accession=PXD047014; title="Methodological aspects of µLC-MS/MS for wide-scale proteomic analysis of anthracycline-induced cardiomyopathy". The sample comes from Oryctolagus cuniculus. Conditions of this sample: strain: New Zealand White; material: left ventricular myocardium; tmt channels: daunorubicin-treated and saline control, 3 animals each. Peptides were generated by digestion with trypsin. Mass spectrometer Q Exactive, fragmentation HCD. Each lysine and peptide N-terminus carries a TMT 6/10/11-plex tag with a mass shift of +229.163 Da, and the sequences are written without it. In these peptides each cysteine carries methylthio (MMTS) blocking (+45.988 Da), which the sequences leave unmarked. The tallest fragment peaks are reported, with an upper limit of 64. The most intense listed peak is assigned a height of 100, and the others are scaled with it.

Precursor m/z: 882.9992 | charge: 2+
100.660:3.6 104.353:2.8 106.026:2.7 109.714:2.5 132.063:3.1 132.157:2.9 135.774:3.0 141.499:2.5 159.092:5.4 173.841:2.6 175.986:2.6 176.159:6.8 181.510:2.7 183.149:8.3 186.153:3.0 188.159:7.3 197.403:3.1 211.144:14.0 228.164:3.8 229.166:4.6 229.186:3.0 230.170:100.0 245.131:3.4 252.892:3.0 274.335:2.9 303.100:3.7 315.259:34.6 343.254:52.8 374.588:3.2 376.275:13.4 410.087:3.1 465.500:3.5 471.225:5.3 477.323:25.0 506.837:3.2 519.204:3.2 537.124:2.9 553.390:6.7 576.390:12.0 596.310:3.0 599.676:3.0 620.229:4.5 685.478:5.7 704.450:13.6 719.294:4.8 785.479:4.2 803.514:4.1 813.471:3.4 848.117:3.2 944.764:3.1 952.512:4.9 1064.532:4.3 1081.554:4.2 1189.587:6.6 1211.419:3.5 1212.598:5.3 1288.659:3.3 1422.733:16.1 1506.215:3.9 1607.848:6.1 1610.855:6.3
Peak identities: whole tag at 230.170 | b1 at 343.254 | a1 at 315.259 | y2 at 477.323 | y10 at 1422.733 | int PL at 211.144 | y4 at 704.450 | y1 at 376.275 | y3 at 576.390 | int PL-CO at 183.149 | b3 at 553.390 | b8 at 1189.587 | y8 at 1212.598 | int PLME at 471.225 | y6 at 952.512 | int PLMECV at 719.294 | y7-NH3 at 1064.532 | a5 at 785.479 | y7 at 1081.554 | y5 at 803.514 | b5 at 813.471 | int LM at 245.131 | b9 at 1288.659 | int MEC at 410.087
Likeliest peptide: LPLMECVQVTK
Posterior probability: 99%
PTMs: only the fixed ones | Formula: C72[13C]8H139N15[15N]2O20S3 | Mass error: +4.8 ppm | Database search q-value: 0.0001 | Organism: Oryctolagus cuniculus